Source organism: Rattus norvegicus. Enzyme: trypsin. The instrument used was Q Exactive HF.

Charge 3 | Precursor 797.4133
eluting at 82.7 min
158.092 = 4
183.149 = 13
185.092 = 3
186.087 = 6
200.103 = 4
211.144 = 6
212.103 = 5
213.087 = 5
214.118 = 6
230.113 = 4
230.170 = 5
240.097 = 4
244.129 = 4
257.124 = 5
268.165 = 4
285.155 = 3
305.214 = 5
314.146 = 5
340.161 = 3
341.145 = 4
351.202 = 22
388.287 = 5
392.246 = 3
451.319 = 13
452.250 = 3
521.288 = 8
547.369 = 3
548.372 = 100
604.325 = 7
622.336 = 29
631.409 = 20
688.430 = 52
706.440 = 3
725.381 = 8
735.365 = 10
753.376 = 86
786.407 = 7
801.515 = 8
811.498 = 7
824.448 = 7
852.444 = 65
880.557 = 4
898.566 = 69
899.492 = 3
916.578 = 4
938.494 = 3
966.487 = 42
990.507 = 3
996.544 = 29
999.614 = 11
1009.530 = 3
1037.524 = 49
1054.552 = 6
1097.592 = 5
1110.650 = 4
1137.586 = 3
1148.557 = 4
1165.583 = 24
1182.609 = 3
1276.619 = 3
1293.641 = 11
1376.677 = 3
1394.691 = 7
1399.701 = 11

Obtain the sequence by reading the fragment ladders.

Precursor m/z = 797.4133, charge = 3+, neutral mass = 2389.218 Da.

y ions, from the C-terminus, starting at water plus a proton (19.018):
y1 451.319: +432.301 = K(+304.21)
y2 548.372: +97.053 = P
y ion 786.407: +238.035 = residues not identified by this step
y ion 899.492: +113.085 = L/I
y ion 996.544: +97.052 = P
y ion 1097.592: +101.048 = T
From the final y ion to the whole peptide (MH+): 1292.63 = residues not identified by this step

For the b series, read from the N-terminus and start from a proton (1.007):
b1 392.246: +391.239 = S with the terminal +304.21
b2 521.288: +129.042 = E
b3 622.336: +101.048 = T
b4 753.376: +131.040 = M
b5 852.444: +99.068 = V
b6 966.487: +114.043 = N
b7 1037.524: +71.037 = A
b8 1165.583: +128.059 = Q
b9 1293.641: +128.058 = Q
b10 1394.691: +101.050 = T

These steps get as far as [TMTpro]-SETMVNAQQTPL[gap 238.035]PK[TMTpro], leaving the gaps open. I and L are not distinguished.

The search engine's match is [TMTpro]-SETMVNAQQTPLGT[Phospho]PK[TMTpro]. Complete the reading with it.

238.035 = GT[Phospho] (calculated 238.035)
Peptide mass: 2389.221 Da (calculated).

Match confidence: confident, 99%
Fragment annotation: 158.09 -> int NA-CO, 183.15 -> int PL-CO, 186.09 -> int NA, 200.10 -> int AQ, 211.14 -> int PL, 212.10 -> int QT-H2O, 214.12 -> int VN, 230.11 -> int QT, 257.12 -> int QQ, 268.17 -> int PLG, 285.16 -> int VNA, 305.21 -> tag ion, 314.15 -> int NAQ, 392.25 -> b1, 451.32 -> y1, 521.29 -> b2, 548.37 -> y2, 604.33 -> b3-H2O, 622.34 -> b3, 631.41 -> y3-H3PO4, 688.43 -> y4-H3PO4, 725.38 -> a4, 735.37 -> b4-H2O, 753.38 -> b4, 786.41 -> y4, 801.52 -> y5-H3PO4, 824.45 -> a5, 852.44 -> b5, 898.57 -> y6-H3PO4, 899.49 -> y5, 938.49 -> a6, 966.49 -> b6, 996.54 -> y6, 999.61 -> y7-H3PO4, 1009.53 -> a7, 1037.52 -> b7, 1097.59 -> y7, 1137.59 -> a8, 1148.56 -> b8-NH3, 1165.58 -> b8, 1276.62 -> b9-NH3, 1293.64 -> b9, 1376.68 -> b10-H2O, 1394.69 -> b10